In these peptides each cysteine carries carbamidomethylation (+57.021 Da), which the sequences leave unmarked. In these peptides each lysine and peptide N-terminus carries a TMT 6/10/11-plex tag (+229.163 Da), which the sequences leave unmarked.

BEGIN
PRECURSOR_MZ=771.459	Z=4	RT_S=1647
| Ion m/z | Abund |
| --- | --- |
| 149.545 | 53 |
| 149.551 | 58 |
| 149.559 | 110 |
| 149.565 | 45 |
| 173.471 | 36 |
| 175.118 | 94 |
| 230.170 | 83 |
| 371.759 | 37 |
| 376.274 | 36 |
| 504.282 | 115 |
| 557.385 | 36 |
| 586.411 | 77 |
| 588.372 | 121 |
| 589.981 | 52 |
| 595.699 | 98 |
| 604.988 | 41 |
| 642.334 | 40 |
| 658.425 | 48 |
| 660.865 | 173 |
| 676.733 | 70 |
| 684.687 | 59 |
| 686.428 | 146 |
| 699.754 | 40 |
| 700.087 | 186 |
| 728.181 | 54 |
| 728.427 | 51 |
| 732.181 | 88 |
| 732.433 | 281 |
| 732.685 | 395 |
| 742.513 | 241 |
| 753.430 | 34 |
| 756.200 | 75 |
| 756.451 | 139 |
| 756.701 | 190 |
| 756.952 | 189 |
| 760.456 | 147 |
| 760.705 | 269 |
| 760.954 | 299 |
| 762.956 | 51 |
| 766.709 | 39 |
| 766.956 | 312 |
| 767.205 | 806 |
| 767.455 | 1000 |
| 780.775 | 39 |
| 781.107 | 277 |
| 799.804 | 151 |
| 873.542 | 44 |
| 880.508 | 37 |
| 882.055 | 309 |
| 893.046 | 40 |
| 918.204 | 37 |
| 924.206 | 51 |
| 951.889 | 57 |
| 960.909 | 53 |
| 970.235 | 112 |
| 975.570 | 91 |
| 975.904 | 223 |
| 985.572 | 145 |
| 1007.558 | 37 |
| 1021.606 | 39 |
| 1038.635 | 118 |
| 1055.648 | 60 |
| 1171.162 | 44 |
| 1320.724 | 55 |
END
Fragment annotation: 175.118 -> y1; 742.513 -> y4; 371.759 -> y4^2+; 1055.648 -> y7; 882.055 -> y11^2+; 588.372 -> y11^3+; 1038.635 -> y14^2+; 799.804 -> y17^3+; 880.508 -> y19^3+; 918.204 -> y20^3+; 557.385 -> b3; 686.428 -> b4; 1007.558 -> b7; 1320.724 -> b10; 676.733 -> b14^3+; 1171.162 -> b17^2+; 781.107 -> b17^3+; 970.235 -> b20^3+; 873.542 -> y11-NH3^2+; 766.956 -> precursor-H2O^4+; 767.205 -> precursor-NH3^4+; 230.170 -> tag ion; 767.455 -> precursor-NH3^4+ isotope
Peptide: TLLEAIDAIEPPKRPTDKPLR + a sodium ion in place of a proton (+21.982 Da) (site open)
Conf.: uncertain

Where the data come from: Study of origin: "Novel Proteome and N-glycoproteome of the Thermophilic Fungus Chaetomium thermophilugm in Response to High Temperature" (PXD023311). Organism(s): Thermochaetoides thermophila. Cleaved with trypsin. Fragmentation: HCD; instrument: Q Exactive Plus.